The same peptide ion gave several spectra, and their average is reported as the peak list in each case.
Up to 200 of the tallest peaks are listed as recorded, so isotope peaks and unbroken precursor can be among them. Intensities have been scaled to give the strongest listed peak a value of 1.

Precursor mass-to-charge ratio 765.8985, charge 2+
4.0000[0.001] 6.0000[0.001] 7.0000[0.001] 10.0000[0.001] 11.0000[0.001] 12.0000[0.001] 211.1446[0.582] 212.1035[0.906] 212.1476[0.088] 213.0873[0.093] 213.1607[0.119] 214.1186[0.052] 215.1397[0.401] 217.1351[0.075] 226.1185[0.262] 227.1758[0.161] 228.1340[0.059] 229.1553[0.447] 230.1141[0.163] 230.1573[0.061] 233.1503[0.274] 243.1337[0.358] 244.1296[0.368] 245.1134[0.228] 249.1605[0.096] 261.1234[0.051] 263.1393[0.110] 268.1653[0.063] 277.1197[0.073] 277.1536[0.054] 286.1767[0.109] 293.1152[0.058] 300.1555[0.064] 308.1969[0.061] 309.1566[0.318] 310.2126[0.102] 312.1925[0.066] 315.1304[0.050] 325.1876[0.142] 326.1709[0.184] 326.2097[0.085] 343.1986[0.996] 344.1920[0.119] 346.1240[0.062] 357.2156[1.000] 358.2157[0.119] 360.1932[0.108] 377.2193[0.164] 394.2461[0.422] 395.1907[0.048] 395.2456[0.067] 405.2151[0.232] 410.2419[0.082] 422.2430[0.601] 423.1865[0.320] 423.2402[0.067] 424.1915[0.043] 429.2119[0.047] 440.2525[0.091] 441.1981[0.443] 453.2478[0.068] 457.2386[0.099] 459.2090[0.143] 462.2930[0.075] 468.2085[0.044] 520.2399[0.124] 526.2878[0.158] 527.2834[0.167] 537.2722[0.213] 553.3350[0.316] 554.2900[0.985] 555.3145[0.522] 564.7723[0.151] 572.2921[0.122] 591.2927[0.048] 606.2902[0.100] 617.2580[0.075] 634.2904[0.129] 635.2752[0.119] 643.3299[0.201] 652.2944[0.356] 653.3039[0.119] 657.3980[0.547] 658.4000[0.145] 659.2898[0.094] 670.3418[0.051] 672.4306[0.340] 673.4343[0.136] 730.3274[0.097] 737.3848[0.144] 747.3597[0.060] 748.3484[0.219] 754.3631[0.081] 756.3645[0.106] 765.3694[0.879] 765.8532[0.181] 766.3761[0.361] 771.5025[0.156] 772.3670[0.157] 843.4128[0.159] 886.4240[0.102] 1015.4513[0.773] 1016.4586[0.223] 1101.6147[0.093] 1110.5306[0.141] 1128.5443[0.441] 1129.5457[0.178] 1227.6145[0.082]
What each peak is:
* 215.1397 = a2
* 233.1503 = y2
* 243.1337 = b2
* 286.1767 = y3-H2O
* 300.1555 = DLA internal
* 326.1709 = b3-H2O
* 346.1240 = ETD internal
* 441.1981 = b4-H2O
* 459.2090 = b4
* 554.2900 = b5-H2O
* 572.2921 = b5
* 643.3299 = b6
* 754.3631 = b7-H2O
* 772.3670 = b7
* 843.4128 = b8
* 1015.4513 = b10
* 1016.4586 = b10 iso1
* 1110.5306 = b11-H2O
* 1128.5443 = b11
* 1129.5457 = b11 iso1
* 1227.6145 = b12
Assignment: IETDLAEAGDIVAIT, probability 99%
Mods: none
Formula: C66H111N15O26
Calculated mass: 1529.7825 Da
Matched intensity: 26%
Bonds covered: 10 of 14
Protein match: Large ribosomal subunit assembly factor BipA (bipA, P0DTT0)
Order not fixed by the main ion series: I1-E2, T3-D4, G9-D10, I14-T15

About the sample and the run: The sample originates from Escherichia coli. The peptide ions were fragmented by HCD.